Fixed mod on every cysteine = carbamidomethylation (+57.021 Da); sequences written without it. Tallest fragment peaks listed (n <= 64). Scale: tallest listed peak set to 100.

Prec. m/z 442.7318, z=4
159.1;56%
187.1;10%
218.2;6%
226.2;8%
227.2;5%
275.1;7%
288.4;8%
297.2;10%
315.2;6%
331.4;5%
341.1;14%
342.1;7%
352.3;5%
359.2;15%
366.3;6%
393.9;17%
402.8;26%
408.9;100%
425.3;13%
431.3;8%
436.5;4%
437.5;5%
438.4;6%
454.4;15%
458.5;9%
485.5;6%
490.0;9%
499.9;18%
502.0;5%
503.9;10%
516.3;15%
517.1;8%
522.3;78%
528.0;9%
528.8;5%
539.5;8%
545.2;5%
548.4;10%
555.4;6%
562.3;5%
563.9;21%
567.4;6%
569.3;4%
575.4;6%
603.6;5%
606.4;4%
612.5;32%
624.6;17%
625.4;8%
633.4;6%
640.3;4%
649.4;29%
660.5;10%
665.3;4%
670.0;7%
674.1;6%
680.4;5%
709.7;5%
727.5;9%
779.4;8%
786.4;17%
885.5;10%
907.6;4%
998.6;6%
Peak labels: y2 218.2; y4 431.3; y5 562.3; y6 649.4; y7 786.4; y7++ 393.9; y8 885.5; y9 998.6; y9++ 499.9; y10++ 563.9; y11++ 612.5; y11+++ 408.9; y13++ 727.5; b2 187.1; b3 315.2; b5 545.2; b3-H2O 297.2; b12-H2O++ 660.5; a2 159.1; y14+++ or b5-NH3 528.0
Proposed peptide: SVQDDPKIVHSMNVAK
Estimated confidence: secure
Next best: n/a
Mods: none; Formula: C75H126N22O25S; Calculated monoisotopic mass: 1766.8985 Da; From protein: Nebulin isoform X1 (NEB, A0ABM5F1Q5); Neutral mass: 1766.898 Da; Order taken from the database: S1-V2, N13-V14, A15-K16

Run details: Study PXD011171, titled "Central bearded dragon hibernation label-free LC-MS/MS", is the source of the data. Derived from Pogona vitticeps. Proteolysis: trypsin. Instrument: Orbitrap Fusion Lumos. The fragment scans are low resolution (about ±0.5 m/z).